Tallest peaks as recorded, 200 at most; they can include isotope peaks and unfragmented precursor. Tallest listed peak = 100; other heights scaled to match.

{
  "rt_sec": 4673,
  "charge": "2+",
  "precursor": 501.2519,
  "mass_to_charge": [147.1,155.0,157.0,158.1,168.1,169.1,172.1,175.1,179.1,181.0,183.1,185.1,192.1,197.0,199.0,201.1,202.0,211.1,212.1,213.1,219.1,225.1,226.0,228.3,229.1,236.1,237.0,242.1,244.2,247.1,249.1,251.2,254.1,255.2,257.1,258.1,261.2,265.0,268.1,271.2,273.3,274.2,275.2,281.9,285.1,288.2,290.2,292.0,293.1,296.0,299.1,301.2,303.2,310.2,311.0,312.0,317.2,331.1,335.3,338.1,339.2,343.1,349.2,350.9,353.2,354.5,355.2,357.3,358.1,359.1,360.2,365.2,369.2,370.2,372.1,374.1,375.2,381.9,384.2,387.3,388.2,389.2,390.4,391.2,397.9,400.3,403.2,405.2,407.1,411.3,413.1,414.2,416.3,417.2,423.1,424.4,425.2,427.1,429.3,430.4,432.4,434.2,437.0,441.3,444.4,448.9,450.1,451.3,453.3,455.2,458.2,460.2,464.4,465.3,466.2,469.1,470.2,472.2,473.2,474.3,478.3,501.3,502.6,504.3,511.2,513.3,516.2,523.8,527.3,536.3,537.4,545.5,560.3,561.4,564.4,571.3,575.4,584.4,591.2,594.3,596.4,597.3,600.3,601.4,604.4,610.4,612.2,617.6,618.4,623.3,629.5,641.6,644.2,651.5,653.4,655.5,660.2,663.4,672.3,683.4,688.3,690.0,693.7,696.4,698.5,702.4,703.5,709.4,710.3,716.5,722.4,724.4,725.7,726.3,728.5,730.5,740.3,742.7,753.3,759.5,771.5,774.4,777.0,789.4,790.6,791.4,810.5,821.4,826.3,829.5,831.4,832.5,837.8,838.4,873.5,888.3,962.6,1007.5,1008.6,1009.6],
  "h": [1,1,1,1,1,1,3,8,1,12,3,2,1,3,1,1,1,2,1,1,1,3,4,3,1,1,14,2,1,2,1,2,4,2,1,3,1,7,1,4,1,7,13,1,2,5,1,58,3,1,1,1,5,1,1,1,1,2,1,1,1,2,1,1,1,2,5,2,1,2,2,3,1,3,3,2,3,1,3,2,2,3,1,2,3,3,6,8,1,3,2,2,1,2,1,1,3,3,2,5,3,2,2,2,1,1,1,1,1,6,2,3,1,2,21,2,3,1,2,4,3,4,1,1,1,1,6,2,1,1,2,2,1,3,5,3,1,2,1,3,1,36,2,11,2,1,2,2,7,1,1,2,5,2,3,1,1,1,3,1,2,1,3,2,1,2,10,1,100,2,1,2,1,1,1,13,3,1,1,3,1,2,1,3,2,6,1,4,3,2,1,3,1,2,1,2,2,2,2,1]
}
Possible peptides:
1. YQLMYQR, secure
Modified residues: none | Monoisotopic mass: 1000.4800 Da | Matched intensity: 38% | Neutral mass: 1000.489 Da | Residues whose order the peaks leave open: Y1-Q2
Ion assignments: y1+ at 175.1, y2+ at 303.2, y3+ at 466.2, y4+ at 597.3, y5+ at 710.3, b2+ at 292.0, b3+ at 405.2, y2-H2O+ at 285.1, y6-NH3+ at 821.4, b2-H2O+ at 274.2, b2-NH3+ at 275.2, b3-H2O+ at 387.3

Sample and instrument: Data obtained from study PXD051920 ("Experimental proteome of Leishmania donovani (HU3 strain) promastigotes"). Sampled organism(s): Leishmania donovani. Sample details: strain: HU3; material: promastigote cells; time: mid-logarithmic growth phase; medium: RPMI with 10% fetal bovine serum and hemin. The proteins underwent trypsin digestion. Instrument | LTQ Orbitrap Velos. Low-resolution MS/MS; allow 0.5 m/z on fragment masses.